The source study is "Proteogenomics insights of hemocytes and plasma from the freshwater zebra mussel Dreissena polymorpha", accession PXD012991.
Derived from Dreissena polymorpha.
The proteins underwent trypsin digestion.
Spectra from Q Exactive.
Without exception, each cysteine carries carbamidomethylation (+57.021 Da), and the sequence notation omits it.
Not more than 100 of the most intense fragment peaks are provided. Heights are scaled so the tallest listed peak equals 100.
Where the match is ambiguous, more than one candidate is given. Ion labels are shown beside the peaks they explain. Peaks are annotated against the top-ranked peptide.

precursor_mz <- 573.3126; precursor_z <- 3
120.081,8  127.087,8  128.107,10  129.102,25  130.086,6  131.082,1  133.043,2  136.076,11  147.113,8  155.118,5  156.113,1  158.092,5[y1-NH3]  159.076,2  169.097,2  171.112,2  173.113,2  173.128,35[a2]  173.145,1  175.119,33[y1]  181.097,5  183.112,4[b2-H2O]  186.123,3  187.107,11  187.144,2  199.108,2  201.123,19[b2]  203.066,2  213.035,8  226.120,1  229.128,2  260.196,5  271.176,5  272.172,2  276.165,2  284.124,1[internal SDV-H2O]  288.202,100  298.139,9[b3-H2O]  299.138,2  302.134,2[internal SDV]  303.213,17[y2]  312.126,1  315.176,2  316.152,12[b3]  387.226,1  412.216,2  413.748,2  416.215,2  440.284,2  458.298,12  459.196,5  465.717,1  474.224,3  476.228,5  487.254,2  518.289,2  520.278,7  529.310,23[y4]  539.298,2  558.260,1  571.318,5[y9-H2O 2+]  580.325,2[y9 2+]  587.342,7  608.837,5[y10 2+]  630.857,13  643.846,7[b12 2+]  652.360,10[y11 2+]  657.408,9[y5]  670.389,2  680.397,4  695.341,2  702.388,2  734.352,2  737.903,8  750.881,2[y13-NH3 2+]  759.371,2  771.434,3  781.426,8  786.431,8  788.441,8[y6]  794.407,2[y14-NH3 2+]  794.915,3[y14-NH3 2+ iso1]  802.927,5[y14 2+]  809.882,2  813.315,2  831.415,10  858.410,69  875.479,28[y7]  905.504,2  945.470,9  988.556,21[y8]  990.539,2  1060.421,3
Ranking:
1. LSDVSGK(+43.01)LSMKPEKR | likely